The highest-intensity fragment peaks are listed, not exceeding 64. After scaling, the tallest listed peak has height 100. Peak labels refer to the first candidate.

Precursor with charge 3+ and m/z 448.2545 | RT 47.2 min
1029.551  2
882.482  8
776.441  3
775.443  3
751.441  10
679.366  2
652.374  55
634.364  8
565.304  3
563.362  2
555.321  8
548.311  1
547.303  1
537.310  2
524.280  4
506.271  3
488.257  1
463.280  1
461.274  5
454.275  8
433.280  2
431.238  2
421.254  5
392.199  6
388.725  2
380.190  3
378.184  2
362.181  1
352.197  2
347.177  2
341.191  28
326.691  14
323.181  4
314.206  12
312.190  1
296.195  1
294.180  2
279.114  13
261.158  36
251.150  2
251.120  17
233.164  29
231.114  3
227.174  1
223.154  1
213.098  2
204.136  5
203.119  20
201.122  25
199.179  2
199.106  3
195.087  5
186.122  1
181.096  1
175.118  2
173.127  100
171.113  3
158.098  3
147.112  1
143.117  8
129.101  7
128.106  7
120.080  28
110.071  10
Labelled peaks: 147.112 y1+ +K, 204.136 y2+ +G, 341.191 y3+ +H, 454.275 y4+ +I, 555.321 y5+ +T, 652.374 y6+ +P, 326.691 y6++, 751.441 y7+ +V, 882.482 y8+ +M, 1029.551 y9+ +F, 201.122 b2+ +SI, 314.206 b3+ +L, 461.274 b4+ +F, 129.101 y1-H2O+, 186.122 y2-H2O+, 323.181 y3-H2O+, 537.310 y5-H2O+, 634.364 y6-H2O+, 506.271 y9-H2O++, 296.195 b3-H2O+, 173.127 a2+, 433.280 a4+, 171.113 internal PT-CO, 181.096 internal PT-H2O, 195.087 internal HG, 199.106 internal PT, 199.179 internal IL-CO, 203.119 internal MV-CO, 223.154 internal IH-CO, 227.174 internal IL, 231.114 internal MV, 233.164 internal LF-CO, 251.120 internal FM-CO, 251.150 internal IH, 261.158 internal LF, 279.114 internal FM, 294.180 internal PTI-H2O, 312.190 internal PTI, 352.197 internal TIH, 378.184 internal FMV, 392.199 internal LFM, 110.071 imm H, 120.080 imm F
Candidate peptides:
#1 SILFMVPTIHGK	99%
Modified residues: none; Precursor mass error: -4.6 ppm; Matched intensity: 89%; Cleavages seen: 10 of 11; Neutral mass: 1341.742 Da; Stretches of unproven order: S1-I2

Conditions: The proteins were cleaved with trypsin. Run on Orbitrap Exploris 480, fragmented with HCD.